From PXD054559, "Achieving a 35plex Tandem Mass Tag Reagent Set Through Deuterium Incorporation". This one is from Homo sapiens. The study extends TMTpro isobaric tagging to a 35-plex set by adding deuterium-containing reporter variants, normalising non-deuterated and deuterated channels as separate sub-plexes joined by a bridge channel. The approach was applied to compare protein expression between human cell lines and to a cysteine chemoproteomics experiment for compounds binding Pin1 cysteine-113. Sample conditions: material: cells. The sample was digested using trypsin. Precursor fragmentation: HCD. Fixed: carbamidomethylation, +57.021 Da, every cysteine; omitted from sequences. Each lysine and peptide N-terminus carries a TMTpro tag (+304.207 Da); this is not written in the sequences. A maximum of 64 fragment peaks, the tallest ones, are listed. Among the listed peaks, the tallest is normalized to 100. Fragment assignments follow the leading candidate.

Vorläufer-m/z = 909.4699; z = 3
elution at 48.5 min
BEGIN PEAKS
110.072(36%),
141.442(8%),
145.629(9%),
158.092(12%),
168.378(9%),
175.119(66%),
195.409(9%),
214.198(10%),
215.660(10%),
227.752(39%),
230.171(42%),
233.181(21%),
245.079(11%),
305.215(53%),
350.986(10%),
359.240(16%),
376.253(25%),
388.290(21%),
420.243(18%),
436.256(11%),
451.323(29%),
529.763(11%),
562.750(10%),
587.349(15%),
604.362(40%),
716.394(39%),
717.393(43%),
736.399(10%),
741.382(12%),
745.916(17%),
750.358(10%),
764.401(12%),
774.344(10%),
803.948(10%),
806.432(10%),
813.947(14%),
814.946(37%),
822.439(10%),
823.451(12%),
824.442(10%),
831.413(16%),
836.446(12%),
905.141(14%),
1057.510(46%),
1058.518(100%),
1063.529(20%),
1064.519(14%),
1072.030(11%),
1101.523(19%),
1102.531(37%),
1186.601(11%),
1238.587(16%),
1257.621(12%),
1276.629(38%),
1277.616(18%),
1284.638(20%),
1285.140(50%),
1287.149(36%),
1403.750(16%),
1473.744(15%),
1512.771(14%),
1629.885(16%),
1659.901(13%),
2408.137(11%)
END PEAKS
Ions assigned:
175.119  y1 +R
359.240  y3 +LA
587.349  y5 +VE
716.394  y6 +E
831.413  y7 +D
1057.510  y9 +PE
813.947  y11++ +HK
376.253  b1 +A
604.362  b3 +LD
822.439  b5 +MS
1276.629  b17++
158.092  y1-NH3
736.399  y10-H2O++
717.393  b4-H2O
110.072  imm H
305.215  intact tag
Peptide matches:
1. ALDMSYDHKPEDEVELAR: 99%
Molecular formula: C106[13C]14H190N26[15N]4O39S | Calculated mass: 2725.3878 Da | Precursor error: +0.0 ppm | Observed mass: 2725.388 Da | Order taken from the database: L2-D3, M4-S5, Y6-D7, H8-K9, P10-E11, V14-E15, L16-A17